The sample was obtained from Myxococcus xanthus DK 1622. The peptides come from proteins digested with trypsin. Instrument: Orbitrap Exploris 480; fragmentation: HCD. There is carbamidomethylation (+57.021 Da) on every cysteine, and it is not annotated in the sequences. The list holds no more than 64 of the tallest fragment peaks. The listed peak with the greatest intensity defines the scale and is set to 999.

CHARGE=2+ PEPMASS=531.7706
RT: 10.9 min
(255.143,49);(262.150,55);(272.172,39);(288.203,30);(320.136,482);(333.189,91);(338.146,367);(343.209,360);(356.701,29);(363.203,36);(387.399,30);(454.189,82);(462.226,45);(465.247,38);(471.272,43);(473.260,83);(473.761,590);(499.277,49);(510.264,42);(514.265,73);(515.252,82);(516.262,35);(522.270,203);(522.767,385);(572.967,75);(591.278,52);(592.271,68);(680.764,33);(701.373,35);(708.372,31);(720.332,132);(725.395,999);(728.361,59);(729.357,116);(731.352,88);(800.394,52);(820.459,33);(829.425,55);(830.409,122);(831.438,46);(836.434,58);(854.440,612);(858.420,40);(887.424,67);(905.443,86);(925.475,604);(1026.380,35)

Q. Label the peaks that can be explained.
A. {"y_2-NH3": 255.14, "y_2": 272.17, "b_3-H2O": 320.14, "b_3": 338.15, "y_3": 343.21, "y_7^2+": 363.20, "p-H2O^2+": 522.77, "y_7-NH3": 708.37, "b_7": 720.33, "y_7": 725.40, "y_8-H2O": 836.43, "y_8": 854.44, "y_9": 925.48}

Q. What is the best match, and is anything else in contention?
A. HAEPLGDAPR
How sure: firm
Not ruled out: nothing close